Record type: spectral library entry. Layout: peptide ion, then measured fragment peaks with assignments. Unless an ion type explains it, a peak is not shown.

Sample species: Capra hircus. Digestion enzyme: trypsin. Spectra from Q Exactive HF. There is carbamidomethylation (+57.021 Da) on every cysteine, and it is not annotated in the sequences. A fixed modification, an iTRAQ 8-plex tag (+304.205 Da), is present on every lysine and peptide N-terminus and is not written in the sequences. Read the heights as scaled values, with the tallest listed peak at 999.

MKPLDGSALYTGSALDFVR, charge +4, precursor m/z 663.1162
136.076 999 imm Y
175.120 173 y1+
421.256 299 y3+
434.776 419 b2++
436.247 240 b1+
536.280 142 y4+
597.358 381 b5++
649.366 139 y5+
660.380 191 b7-H2O++
669.383 265 b7++
695.896 211 b8-H2O++
704.905 364 b8++
761.446 144 b9++
807.445 121 y7+
864.458 241 y8+
965.499 178 y9+
How sure: secure, 99%